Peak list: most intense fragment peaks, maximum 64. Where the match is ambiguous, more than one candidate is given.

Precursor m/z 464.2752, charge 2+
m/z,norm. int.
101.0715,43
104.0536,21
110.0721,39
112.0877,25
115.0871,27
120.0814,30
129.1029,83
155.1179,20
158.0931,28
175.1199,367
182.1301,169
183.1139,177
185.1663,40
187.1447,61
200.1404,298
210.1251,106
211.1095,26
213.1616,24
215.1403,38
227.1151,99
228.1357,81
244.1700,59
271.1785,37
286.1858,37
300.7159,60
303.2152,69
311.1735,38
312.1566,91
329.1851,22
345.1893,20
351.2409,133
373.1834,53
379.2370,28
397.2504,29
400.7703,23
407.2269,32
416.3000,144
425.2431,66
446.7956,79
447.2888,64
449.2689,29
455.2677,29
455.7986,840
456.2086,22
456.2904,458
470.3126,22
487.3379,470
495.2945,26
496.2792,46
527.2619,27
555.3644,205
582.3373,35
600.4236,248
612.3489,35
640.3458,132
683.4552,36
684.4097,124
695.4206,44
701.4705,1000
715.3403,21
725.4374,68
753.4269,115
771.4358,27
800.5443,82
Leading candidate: SREPGILR
P(correct): 0.98
Alternative assignments: none close
Modified residues: none
Calculated mass: 926.5298 Da
Bonds covered: 5 of 7
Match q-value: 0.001
From protein: Nuclease SbcCD subunit C (DEACI_0396, A0A8S0VVR2)
Protein positions: 342-349
Taxon: Acididesulfobacillus acetoxydans
Stretches of unproven order: S1-R2, P4-G5
Assignments: {"y1": 175.12, "y5": 555.36, "y6": 684.41, "b3": 373.18, "b5": 527.26, "b6": 640.35, "b7": 753.43, "y1-NH3": 158.09, "y2-NH3": 271.18, "b2-NH3": 227.12, "b6-NH3++": 312.16, "a3": 345.19, "a6": 612.35, "a7": 725.44, "precursor-H2O++": 455.27, "imm R-NH3": 112.09}

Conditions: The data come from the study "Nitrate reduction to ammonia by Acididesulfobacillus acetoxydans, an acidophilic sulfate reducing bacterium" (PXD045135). Sample from Acididesulfobacillus acetoxydans. Conditions of this sample: strain: DSM 29876; material: cells; medium: anoxic basal medium with glycerol and yeast extract; time: mid-exponential phase; treatment: nitrate as electron acceptor (20 mM nitrate). The digest was prepared with trypsin. The spectra come from Orbitrap Exploris 480, and fragmentation was by HCD.